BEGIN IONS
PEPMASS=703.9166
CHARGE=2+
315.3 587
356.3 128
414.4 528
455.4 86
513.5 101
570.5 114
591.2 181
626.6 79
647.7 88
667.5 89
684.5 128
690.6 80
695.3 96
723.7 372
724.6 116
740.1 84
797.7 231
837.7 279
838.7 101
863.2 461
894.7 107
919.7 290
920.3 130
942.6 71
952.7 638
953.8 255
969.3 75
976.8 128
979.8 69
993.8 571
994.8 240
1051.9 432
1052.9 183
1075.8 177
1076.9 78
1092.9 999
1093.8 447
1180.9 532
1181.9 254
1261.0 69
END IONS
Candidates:
1) LLEVDNPIVVPAK [very high, 99%]
Elemental formula: C65H111N15O19; Monoisotopic mass: 1405.8181 Da; Intensity explained: 85%; Cleavages seen: 11 of 12; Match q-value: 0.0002; Neutral mass: 1405.819 Da
What each peak is:
y3: 315.3
y4: 414.4
y5: 513.5
y6: 626.6
y7: 723.7
y8: 837.7
y9: 952.7
y10: 1051.9
y11: 1180.9
y11^2: 591.2
y12^2: 647.7
b3: 356.3
b4: 455.4
b5: 570.5
b6: 684.5
b8: 894.7
b9: 993.8
b10: 1092.9
b12: 1261.0
b6-17: 667.5
b9-17: 976.8
b10-17: 1075.8
precursor-18^2: 695.3
y7 M+1: 724.6
y8 M+1: 838.7
y9 M+1: 953.8
b9 M+1: 994.8
y10 M+1: 1052.9
b10-17 M+1: 1076.9
b10 M+1: 1093.8
y11 M+1: 1181.9

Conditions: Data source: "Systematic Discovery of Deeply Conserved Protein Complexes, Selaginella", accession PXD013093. The material is from Selaginella moellendorffii. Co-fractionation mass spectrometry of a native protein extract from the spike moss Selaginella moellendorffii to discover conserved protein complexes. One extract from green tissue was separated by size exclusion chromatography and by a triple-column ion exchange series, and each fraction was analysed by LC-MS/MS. Sample details: run type: fraction series; material: green tissue; extract: native protein extract, size exclusion chromatography; fraction: SEC fraction 06. The proteins were cleaved with trypsin. MS instrument: Orbitrap Fusion Lumos. Expect fragment mass errors of up to 0.5 m/z.